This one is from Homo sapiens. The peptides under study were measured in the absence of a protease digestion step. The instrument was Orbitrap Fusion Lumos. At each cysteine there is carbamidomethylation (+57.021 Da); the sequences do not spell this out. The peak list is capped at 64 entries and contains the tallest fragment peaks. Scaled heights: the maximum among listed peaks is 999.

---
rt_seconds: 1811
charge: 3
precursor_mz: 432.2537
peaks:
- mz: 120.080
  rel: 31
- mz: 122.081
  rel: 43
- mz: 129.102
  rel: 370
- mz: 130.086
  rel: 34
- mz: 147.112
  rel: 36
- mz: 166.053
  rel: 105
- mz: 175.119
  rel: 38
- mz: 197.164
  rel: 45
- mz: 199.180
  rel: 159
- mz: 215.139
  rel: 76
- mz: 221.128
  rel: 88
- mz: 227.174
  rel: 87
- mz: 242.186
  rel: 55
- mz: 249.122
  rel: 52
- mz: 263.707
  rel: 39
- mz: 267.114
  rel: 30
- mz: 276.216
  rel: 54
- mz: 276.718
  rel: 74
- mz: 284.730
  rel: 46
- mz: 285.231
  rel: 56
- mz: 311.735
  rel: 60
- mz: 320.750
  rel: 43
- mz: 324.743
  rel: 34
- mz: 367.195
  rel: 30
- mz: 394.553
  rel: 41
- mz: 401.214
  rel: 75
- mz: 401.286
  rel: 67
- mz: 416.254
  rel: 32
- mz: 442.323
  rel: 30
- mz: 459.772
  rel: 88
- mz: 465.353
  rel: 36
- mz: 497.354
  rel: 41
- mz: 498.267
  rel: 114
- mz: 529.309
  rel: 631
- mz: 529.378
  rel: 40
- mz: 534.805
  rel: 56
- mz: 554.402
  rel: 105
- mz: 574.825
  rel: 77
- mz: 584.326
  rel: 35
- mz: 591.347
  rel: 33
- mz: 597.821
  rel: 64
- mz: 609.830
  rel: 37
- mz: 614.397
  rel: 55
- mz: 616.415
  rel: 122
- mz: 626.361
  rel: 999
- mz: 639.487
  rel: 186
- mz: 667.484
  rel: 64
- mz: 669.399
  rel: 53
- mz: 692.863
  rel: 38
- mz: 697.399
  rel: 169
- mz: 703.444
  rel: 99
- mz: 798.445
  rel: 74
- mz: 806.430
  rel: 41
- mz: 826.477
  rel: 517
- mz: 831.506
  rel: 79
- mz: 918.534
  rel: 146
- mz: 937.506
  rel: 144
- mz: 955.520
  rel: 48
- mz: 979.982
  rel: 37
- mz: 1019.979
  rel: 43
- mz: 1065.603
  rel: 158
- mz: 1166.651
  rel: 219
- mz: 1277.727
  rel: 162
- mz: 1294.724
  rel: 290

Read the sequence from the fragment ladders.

Precursor neutral mass is 1293.739 Da (m/z 432.2537, charge state 3+).

y ladder (C-terminus first), start = water + proton (19.018):
y1 175.119: +156.101 = R
y3 401.286: +226.167 = a gap consistent with L/I + L/I
y4 529.378: +128.092 = K
y5 616.415: +87.037 = S
y6 703.444: +87.029 = S
y7 831.506: +128.062 = Q
y8 918.534: +87.028 = S
y9 1065.603: +147.069 = F
y10 1166.651: +101.048 = T
MH+ exceeds the last y ion by 128.10, corresponding to K

Reading, N- to C-terminus: KTFSQSSK<gap 226.167>R (unresolved stretches are given as masses).

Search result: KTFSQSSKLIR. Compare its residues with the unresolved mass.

LI accounts for the 226.167 gap (calc. 226.168).
Total: 1293.740 Da calculated, 1293.739 Da from the precursor.

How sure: 98%
Peaks accounted for:
175.119	y1
401.286	y3
529.378	y4
616.415	y5
703.444	y6
831.506	y7
416.254	y7²⁺
918.534	y8
459.772	y8²⁺
1065.603	y9
1166.651	y10
574.825	y10-H2O²⁺
120.080	immonium F